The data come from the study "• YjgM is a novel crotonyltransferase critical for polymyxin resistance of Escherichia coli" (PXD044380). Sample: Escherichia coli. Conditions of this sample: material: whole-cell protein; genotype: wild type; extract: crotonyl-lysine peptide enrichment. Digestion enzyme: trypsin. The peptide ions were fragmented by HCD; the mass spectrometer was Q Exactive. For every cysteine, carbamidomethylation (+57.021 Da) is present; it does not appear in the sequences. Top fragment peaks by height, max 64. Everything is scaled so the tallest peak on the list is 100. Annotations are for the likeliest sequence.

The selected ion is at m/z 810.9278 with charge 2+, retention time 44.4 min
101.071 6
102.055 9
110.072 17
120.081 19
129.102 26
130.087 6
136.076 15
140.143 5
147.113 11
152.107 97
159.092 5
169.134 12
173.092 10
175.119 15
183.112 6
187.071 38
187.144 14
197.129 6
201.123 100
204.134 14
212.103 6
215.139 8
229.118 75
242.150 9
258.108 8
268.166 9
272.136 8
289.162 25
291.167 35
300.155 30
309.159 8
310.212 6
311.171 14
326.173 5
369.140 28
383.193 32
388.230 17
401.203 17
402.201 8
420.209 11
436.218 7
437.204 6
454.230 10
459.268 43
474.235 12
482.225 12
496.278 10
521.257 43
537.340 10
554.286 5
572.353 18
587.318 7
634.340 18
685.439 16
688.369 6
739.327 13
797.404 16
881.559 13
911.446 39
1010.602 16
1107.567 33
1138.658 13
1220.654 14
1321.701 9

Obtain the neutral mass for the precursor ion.
The value is 1619.841 Da, the product of (m/z − 1.00728) and 2.

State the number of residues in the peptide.
It contains 14 residues.

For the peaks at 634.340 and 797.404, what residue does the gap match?
Peak-to-peak difference 163.064; matches tyrosine (Y), residue mass 163.063.

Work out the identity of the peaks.
102.055 immonium E | 129.102 y1-H2O | 130.087 y1-NH3 | 136.076 immonium Y | 147.113 y1 | 173.092 int AT | 187.144 int TL-CO | 197.129 int TL-H2O | 201.123 a2 | 204.134 y2 | 215.139 int TL | 229.118 b2 | 291.167 y3 | 300.155 b3 | 310.212 int LK(cr) | 311.171 int K(cr)N | 383.193 b4-H2O | 401.203 b4 | 402.201 y4-H2O | 420.209 y4 | 474.235 int K(cr)NY | 496.278 b5-H2O | 521.257 y5 | 554.286 y9++ | 587.318 int LK(cr)NY | 634.340 y6 | 797.404 y7 | 911.446 y8 | 1107.567 y9 | 1220.654 y10 | 1321.701 y11

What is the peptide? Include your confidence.
DIATLK(cr)NYITESGK
Assignment confidence: confident, 99%